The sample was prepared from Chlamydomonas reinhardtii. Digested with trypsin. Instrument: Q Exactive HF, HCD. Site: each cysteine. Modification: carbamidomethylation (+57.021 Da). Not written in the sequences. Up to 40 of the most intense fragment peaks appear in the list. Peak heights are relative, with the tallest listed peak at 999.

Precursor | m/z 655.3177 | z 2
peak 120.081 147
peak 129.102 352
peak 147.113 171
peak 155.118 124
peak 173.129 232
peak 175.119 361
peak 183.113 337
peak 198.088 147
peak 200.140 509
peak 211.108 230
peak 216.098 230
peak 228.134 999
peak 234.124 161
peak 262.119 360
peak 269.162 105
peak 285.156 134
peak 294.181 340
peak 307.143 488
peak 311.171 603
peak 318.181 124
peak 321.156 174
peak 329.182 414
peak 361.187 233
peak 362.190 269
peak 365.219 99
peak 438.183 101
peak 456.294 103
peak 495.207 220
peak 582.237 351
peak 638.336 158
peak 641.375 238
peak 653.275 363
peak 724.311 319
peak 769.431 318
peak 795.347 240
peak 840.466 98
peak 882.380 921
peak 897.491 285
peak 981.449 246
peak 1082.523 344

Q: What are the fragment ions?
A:
147.113  y1
307.143  y2
438.183  y3
495.207  y4
582.237  y5
653.275  y6
724.311  y7
795.347  y8
882.380  y9
981.449  y10
228.134  b2
329.182  b3
129.102  y1-H2O
211.108  b2-NH3
311.171  b3-H2O
200.140  a2
198.088  NT-H2O internal
216.098  NT internal

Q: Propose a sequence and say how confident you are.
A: INTVSAAASGMCK, 99%

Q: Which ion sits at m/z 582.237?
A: m/z 582.237: y5, the last 5 residues (SGMCK), charge 1+.

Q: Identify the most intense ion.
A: The signal at m/z 228.134 corresponds to b2, namely the first 2 residues (IN), charge 1+.

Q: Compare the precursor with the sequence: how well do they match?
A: theoretical_mz=655.3156; error=+3.2 ppm.